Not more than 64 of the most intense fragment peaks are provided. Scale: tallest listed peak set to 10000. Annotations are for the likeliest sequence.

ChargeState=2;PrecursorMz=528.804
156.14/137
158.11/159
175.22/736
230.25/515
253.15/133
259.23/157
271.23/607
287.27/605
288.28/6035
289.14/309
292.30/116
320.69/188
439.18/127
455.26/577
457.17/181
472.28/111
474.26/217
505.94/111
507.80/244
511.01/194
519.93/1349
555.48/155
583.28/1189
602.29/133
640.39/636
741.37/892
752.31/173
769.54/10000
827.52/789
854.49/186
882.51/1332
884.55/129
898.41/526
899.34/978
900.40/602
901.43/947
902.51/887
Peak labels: y1 at 175.22 | y2 at 288.28 | y4 at 474.26 | b1 at 287.27 | b3 at 455.26 | b4 at 583.28 | b5 at 640.39 | b6 at 769.54 | b7 at 882.51 | y2-NH3 at 271.23 | a6 at 741.37 | p-H2O²⁺ at 519.93
Rank 1: (+229.16)-GPAQGELR [very strong]
PTMs: a TMT 6/10/11-plex tag on the N-terminus
Calculated mass: 1055.5926 Da
Share of listed intensity explained: 75%
Source protein: FAD-dependent oxidoreductase (PAPYR_1887, A0ABQ8UW21)
Location: 332-339
Species: Paratrimastix pyriformis
Neutral mass: 1055.593 Da

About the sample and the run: This sample is of Paratrimastix pyriformis origin. Experimental condition: material: cells; tmt channels: differential centrifugation subcellular fractions (LOPIT). The digesting enzyme was trypsin. Acquisition details: instrument Orbitrap Fusion, fragmentation CID. Expect fragment mass errors of up to 0.5 m/z.